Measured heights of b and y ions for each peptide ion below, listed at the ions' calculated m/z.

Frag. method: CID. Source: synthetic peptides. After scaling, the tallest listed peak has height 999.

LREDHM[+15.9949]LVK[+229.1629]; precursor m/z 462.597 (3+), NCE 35
326.1641 182 b5^2+
368.2354 303 y4^2+
376.2757 515 y1
399.2350 45 b3
399.6818 999 b6^2+
436.7649 76 y5^2+
456.2238 76 b7^2+
475.3441 605 y2
494.2784 45 y6^2+
505.7580 121 b8^2+
514.2620 106 b4
588.4282 394 y3
651.3209 257 b5
735.4636 30 y4

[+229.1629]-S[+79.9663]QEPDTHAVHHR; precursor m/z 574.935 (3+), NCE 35
175.1190 80 y1
225.1220 30 y3^2+
310.1748 70 y5^2+
312.1779 100 y2
378.7043 160 y6^2+
397.1686 70 b1
429.2281 939 y7^2+
449.2368 280 y3
486.7415 50 y8^2+
525.2272 809 b2
535.2679 959 y9^2+
548.3052 859 y4
552.7316 999 b7^2+
588.2502 210 b8^2+
599.7892 20 y10^2+
619.3423 509 y5
637.7844 290 b9^2+
654.2697 460 b3
663.8185 50 y11^2+
706.3139 110 b10^2+
751.3225 110 b4
756.4012 50 y6
774.8433 120 b11^2+
857.4489 30 y7
866.3494 440 b5
967.3971 30 b6
972.4758 10 y8

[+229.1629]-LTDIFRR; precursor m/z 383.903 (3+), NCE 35
175.1190 40 y1
239.6479 10 y3^2+
296.1899 999 y4^2+
331.2201 10 y2
343.2543 10 b1
444.3019 10 b2
478.2885 20 y3
488.2949 50 b6^2+
559.3289 380 b3
672.4130 10 b4

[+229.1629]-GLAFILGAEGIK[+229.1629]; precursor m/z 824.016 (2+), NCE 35
287.1917 140 b1
376.2757 430 y1
400.2757 300 b2
471.3128 500 b3
489.3598 80 y2
546.3813 629 y3
618.3813 999 b4
675.4238 250 y4
731.4653 899 b5
746.4610 300 y5
803.4824 969 y6
844.5494 569 b6
901.5709 270 b7
916.5665 889 y7
972.6080 240 b8
1029.6505 410 y8
1101.6505 380 b9
1158.6720 170 b10
1176.7190 300 y9
1247.7561 220 y10
1271.7561 190 b11
1360.8402 40 y11

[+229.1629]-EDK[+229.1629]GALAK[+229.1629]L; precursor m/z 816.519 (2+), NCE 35
359.2128 58 b1
401.2734 29 y6^2+
474.2397 217 b2
489.3598 217 y2
536.8238 14 b6^2+
560.3969 87 y3
572.3423 58 b7^2+
579.9023 999 y7^2+
637.4158 275 y8^2+
673.4810 87 y4
744.5181 43 y5
750.9713 666 b8^2+
801.5396 101 y6
831.4976 58 b3
888.5191 29 b4
959.5562 58 b5
1072.6403 72 b6
1143.6774 87 b7
1158.7975 174 y7
1273.8243 43 y8

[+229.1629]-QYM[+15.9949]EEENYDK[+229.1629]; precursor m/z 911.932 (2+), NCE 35
358.2288 166 b1
376.2757 999 y1
768.4089 333 y4
897.4515 166 y5
1026.4941 333 y6
1055.4553 166 b6
1447.5885 999 b9
1465.6355 166 y9